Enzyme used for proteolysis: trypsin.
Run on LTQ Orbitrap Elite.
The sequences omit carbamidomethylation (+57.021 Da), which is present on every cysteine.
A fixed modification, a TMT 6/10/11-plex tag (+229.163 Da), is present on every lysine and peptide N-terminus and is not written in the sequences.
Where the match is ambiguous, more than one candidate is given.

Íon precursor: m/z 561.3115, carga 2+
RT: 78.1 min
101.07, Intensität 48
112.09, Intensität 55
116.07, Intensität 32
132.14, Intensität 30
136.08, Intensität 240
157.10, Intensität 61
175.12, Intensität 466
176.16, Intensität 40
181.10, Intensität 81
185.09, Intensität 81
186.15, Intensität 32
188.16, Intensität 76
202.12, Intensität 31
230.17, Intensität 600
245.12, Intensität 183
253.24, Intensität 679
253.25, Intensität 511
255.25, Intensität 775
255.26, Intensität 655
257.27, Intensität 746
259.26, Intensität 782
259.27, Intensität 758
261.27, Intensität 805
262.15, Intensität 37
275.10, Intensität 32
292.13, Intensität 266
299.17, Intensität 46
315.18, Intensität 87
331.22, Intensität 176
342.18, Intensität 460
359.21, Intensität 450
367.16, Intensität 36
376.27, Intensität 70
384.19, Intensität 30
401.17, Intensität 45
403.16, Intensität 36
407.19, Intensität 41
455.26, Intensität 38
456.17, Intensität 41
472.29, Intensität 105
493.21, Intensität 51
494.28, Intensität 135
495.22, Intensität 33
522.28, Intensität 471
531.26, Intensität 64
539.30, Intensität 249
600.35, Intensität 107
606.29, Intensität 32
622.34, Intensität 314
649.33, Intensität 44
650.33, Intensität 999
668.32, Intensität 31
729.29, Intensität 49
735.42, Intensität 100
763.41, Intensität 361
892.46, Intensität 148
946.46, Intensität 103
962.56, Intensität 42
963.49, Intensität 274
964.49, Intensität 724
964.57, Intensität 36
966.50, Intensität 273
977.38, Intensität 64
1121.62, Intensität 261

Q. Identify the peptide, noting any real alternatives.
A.
1. EYQIPSR - confident, 99%

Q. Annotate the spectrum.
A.
ion	m/z
imm Q	101.07
imm R-NH3	112.09
imm Y	136.08
y1	175.12
tag ion	230.17
y2-NH3	245.12
y2	262.15
a1	331.22
y3-NH3	342.18
b1	359.21
y4-NH3	455.26
y4	472.29
a2	494.28
b2	522.28
y5	600.35
a3	622.34
b3	650.33
a4	735.42
b4	763.41
precursor	1121.62

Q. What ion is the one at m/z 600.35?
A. m/z 600.35 represents y5, namely the last 5 residues (QIPSR), charge 1+.

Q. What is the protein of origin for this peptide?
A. Large ribosomal subunit protein mL46 (MGAL_10B044652, A0A8B6EJQ0), residues 126 to 132; it is shared, with other genes numbering 1.

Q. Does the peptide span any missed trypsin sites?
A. It has none.